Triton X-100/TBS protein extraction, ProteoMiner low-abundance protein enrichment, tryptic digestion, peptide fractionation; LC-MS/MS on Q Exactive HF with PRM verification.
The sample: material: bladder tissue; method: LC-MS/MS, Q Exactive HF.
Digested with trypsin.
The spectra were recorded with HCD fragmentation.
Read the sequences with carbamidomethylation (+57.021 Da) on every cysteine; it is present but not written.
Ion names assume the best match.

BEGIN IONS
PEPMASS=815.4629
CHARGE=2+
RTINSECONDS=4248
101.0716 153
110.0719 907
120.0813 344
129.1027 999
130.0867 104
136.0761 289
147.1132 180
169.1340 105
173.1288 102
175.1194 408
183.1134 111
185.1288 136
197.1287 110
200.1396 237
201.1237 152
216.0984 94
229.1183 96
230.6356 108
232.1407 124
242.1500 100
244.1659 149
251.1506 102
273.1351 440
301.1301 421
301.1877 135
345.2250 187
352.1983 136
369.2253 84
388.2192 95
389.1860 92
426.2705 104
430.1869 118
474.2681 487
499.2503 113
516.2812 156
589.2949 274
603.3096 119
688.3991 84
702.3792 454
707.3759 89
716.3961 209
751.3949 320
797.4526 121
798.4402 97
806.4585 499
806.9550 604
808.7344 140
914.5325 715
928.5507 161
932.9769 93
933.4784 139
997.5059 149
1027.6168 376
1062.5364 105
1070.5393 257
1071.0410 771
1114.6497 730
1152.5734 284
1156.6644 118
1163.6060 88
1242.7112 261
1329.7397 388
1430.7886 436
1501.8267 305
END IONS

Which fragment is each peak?
ion	m/z
y1+	175.1194
y2+	232.1407
y3+	345.2250
y4+	474.2681
y5+	589.2949
y6+	702.3792
y8+	914.5325
y9+	1027.6168
y10+	1114.6497
y11+	1242.7112
y12+	1329.7397
y13+	1430.7886
y14+	1501.8267
b2+	200.1396
b3+	301.1877
b4+	388.2192
b5+	516.2812
b6+	603.3096
b7+	716.3961
b9+	928.5507
b11+	1156.6644
b2-NH3+	183.1134
b5-NH3+	499.2503
b8-H2O+	797.4526
b8-NH3+	798.4402
a7+	688.3991
precursor-H2O++	806.4585
precursor-NH3++	806.9550
SL-CO internal	173.1288
SL internal	201.1237
SQ internal	216.0984
LD internal	229.1183
imm(Q)	101.0716

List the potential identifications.
#1 KATSQSLVILDELGR	99%

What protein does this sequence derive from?
DNA mismatch repair protein Msh3 (MSH3, P20585), residues 965 to 979.

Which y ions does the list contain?
y1, y2, y3, y4, y5, y6, y8, y9, y10, y11, y12, y13 and y14.